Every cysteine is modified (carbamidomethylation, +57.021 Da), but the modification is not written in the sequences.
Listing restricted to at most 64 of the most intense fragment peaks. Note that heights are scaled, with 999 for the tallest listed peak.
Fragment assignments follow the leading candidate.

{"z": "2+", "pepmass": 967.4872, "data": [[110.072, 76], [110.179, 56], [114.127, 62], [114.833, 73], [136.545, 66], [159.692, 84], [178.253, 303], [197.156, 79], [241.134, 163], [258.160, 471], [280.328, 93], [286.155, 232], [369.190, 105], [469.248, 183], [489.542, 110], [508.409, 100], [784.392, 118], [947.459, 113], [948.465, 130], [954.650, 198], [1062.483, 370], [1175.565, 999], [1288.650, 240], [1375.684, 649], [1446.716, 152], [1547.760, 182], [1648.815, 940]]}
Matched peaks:
  469.248 y5
  784.392 y8 +DTV
  947.459 y9 +Y
  1062.483 y10 +D
  1175.565 y11 +L
  1288.650 y12 +L
  1375.684 y13 +S
  1446.716 y14 +A
  1547.760 y15 +T
  1648.815 y16 +T
  286.155 b2 +WV
  369.190 b3-H2O
  258.160 a2
  948.465 y9+i
Sequence: WVTTASLLDYDTVAGADK[+8.0142] [high]
Modified residues: a heavy SILAC label on K18
Chemical formula: C80[13C]6H132N18[15N]2O30
Calculated monoisotopic mass: 1932.9560 Da
Error: +2.0 ppm
Source protein: Splicing factor 3B subunit 3 (SF3B3, Q15393)
Organism: Homo sapiens
Measured neutral mass: 1932.960 Da
Residues whose order the peaks leave open: W1-V2, D11-V13, A14-K18

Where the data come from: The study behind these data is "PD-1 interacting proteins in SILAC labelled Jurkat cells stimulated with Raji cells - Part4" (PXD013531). organism=Homo sapiens. Conditions of this sample: strain: Jurkat T cells with heavy-labelled Raji B cells; material: PD-1-OST affinity-purified complexes from cell lysate; extract: Strep-Tactin affinity purification. Protease used: trypsin. The mass spectrometer was Orbitrap Fusion Lumos. Note that fragments of known charge are reported as if singly charged.